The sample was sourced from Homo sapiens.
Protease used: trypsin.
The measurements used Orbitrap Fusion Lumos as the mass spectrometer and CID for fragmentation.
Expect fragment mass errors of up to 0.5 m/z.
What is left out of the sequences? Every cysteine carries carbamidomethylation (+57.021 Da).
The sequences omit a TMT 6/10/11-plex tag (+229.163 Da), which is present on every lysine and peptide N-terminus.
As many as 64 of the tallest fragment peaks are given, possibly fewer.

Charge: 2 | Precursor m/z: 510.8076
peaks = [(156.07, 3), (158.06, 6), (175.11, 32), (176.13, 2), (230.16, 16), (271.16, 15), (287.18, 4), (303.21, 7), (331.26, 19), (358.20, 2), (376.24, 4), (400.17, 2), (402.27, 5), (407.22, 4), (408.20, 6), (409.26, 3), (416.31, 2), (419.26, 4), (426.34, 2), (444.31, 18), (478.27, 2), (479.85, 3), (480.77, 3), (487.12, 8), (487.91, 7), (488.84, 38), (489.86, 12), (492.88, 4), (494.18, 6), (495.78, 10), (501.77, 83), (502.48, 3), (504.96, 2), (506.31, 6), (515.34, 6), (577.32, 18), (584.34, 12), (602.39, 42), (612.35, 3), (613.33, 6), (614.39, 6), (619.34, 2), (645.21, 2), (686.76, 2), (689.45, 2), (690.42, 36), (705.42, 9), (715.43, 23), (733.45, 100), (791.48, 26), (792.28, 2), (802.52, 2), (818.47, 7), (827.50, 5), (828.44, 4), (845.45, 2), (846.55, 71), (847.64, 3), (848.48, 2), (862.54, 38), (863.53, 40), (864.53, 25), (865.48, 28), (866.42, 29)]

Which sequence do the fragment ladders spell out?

With m/z 510.8076 and charge 2+, the precursor has a neutral mass of 1019.601 Da.

Series: y; read from: C-terminus; start: water plus a proton (19.018):
y1 175.11: +156.09 = R
y3 419.26: +244.15 = a gap consistent with D + E, or F + P, or L/I + M, or M(+15.99) + P
y4 506.31: +87.05 = S
y5 577.32: +71.01 = A
y6 690.42: +113.10 = L/I
Step from the final y ion to the whole peptide (MH+): 330.19 = T with the terminal +229.16

b-ion series, N-terminus onward, starting at 1.007 (a proton):
b1 331.26: +330.25 = T with the terminal +229.16
b2 444.31: +113.05 = L/I
b3 515.34: +71.03 = A
b4 602.39: +87.05 = S
b5 733.45: +131.06 = M
b6 846.55: +113.10 = L/I
From: last b ion; to: whole peptide (MH+ - H2O); difference: 156.05 = R

Matched to TLASMLR, 1019.600 Da calc. The masses do not tell L from I, so that choice is not read from the ladders.

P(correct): 99%
Peaks accounted for: y1-NH3 158.06; y1 175.11; y2-NH3 271.16; a1 303.21; b1 331.26; y3-NH3 402.27; a2 416.31; y3 419.26; b2-H2O 426.34; b2 444.31; prec-H2O++ 501.77; y4 506.31; b3 515.34; y5 577.32; b4-H2O 584.34; b4 602.39; y6 690.42; a5 705.42; b5-H2O 715.43; b5 733.45; b6 846.55; b6 M+1 847.64